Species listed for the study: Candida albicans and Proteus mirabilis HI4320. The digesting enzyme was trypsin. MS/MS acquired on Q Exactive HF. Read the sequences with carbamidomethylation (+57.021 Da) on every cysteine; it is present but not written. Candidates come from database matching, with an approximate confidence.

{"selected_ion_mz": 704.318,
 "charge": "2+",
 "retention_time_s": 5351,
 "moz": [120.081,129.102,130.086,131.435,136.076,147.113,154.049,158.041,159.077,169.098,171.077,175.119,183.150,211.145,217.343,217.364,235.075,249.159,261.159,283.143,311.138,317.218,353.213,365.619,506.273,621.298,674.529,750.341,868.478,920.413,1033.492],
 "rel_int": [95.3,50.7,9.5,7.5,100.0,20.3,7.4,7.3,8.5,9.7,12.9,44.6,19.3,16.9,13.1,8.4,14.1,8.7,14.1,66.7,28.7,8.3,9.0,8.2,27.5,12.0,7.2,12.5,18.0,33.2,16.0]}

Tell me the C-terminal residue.
Residue: arginine (R).

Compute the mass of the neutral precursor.
1406.621 Da [(m/z − 1.00728) × 2].

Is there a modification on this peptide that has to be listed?
Yes, the peptide is modified: oxidation on M5.

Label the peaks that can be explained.
| m/z | ion |
|---|---|
| 175.119 | y1 +R |
| 506.273 | y4 +SLM |
| 621.298 | y5 +D |
| 750.341 | y6 +E |
| 311.138 | b2 +FY |
| 920.413 | y8-64 |
| 1033.492 | y9-64 |
| 283.143 | a2 |
| 235.075 | int SM(ox) |
| 120.081 | Imm-F |
| 136.076 | Imm-Y |

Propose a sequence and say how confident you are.
1. FYLSM(ox)EDSLMR: 0.99

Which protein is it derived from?
Protein translocase subunit SecA (secA, B4F102, Proteus mirabilis), residues 586 to 596.